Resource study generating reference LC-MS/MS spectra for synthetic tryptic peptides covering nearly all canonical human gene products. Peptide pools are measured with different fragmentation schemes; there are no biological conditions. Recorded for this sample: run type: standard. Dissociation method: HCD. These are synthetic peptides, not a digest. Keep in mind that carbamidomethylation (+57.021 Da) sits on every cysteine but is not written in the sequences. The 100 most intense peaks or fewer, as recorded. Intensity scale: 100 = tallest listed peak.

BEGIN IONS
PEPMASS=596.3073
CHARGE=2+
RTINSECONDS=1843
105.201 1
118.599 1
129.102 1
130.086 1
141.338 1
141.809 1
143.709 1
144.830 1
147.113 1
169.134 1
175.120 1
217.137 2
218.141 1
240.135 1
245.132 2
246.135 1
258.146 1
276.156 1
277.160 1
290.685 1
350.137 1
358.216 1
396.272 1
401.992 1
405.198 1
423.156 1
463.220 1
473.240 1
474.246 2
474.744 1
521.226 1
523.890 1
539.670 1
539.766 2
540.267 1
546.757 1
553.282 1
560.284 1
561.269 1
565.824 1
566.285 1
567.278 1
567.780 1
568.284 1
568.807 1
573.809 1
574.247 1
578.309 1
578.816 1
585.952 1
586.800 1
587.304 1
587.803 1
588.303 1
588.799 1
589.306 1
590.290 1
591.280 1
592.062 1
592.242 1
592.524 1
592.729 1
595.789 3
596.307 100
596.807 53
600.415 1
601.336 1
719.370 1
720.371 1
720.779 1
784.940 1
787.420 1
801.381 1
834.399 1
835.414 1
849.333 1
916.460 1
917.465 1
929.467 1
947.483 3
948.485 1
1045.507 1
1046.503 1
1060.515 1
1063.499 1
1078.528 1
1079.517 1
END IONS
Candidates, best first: {"IMLDKWEEK": 0.99}
Modified residues: none
Calculated monoisotopic mass: 1190.6005 Da
Error: -0.4 ppm
Matched intensity: 96%
Bonds covered: 8 of 8
Observed mass: 1190.600 Da
Interpreted peaks: y(1) 147.113 | y(2) 276.156 | y(3) 405.198 | y(4) 591.280 | y(5) 719.370 | y(6) 834.399 | y(7) 947.483 | y(7)++ 474.246 | y(8) 1078.528 | y(8)++ 539.766 | b(2) 245.132 | b(3) 358.216 | b(4) 473.240 | b(5) 601.336 | b(6) 787.420 | b(7) 916.460 | b(8) 1045.507 | y(1)-H2O 129.102 | y(1)-NH3 130.086 | y(2)-H2O 258.146 | y(4)-NH3 574.247 | y(7)-H2O 929.467 | y(8)-H2O 1060.515 | a(2) 217.137 | precursor-H2O++ 587.304 | precursor++ 596.307 | a(2) 13C 218.141 | b(2) 13C 246.135 | y(2) 13C 277.160 | y(7)++ 13C 474.744 | y(8)++ 13C 540.267 | precursor-H2O++ 13C 587.803 | precursor-H2O++ 13C2 588.303 | precursor++ 13C 596.807 | y(5) 13C 720.371 | b(7) 13C 917.465 | y(7) 13C 948.485 | b(8) 13C 1046.503